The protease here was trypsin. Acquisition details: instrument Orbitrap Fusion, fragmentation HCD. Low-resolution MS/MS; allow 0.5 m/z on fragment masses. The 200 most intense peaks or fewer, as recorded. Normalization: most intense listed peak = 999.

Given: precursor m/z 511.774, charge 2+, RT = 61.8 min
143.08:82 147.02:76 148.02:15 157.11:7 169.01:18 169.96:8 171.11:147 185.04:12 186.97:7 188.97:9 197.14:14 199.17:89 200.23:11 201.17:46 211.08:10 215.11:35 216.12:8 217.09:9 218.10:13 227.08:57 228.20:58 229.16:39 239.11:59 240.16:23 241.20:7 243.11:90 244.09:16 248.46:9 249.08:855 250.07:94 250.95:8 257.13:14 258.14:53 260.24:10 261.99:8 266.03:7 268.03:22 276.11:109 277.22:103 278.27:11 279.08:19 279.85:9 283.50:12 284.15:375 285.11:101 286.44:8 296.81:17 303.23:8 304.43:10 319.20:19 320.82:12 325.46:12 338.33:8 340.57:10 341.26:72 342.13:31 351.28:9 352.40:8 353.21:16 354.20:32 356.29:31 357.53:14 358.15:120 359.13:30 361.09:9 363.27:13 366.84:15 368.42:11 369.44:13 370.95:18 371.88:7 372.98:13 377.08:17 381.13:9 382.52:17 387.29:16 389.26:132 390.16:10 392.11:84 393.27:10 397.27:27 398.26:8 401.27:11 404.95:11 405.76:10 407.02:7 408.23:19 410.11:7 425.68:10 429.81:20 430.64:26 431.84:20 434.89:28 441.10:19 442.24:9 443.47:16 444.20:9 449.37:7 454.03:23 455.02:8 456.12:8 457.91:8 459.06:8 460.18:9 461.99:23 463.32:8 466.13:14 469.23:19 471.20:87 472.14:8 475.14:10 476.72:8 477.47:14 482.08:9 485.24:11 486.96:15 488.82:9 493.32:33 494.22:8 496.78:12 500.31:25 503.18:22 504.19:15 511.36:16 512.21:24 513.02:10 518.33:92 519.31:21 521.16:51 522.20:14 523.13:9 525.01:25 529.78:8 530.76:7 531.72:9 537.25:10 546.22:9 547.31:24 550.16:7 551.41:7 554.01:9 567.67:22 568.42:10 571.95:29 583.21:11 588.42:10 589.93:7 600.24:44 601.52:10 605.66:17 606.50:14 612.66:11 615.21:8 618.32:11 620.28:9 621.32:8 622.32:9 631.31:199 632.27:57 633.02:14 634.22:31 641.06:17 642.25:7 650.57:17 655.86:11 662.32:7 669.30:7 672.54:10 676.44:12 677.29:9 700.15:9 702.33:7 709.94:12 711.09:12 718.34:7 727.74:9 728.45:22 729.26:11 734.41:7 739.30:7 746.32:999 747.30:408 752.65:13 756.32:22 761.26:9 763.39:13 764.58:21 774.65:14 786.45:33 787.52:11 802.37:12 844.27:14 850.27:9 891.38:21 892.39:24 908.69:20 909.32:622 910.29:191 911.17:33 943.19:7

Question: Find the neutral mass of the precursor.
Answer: The calculation (m/z − 1.00728) × 2 returns 1021.533 Da.

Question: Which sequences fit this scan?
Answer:
  LYDLELEK 99%

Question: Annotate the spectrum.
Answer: 147.02 -> y1, 249.08 -> a2, 258.14 -> y2-H2O, 276.11 -> y2, 389.26 -> y3, 390.16 -> y3 isotope, 392.11 -> b3, 393.27 -> b3 isotope, 500.31 -> y4-H2O, 518.33 -> y4, 519.31 -> y4 isotope, 631.31 -> y5, 632.27 -> y5 isotope, 634.22 -> b5, 746.32 -> y6, 891.38 -> y7-H2O, 892.39 -> y7-NH3, 909.32 -> y7, 910.29 -> y7 isotope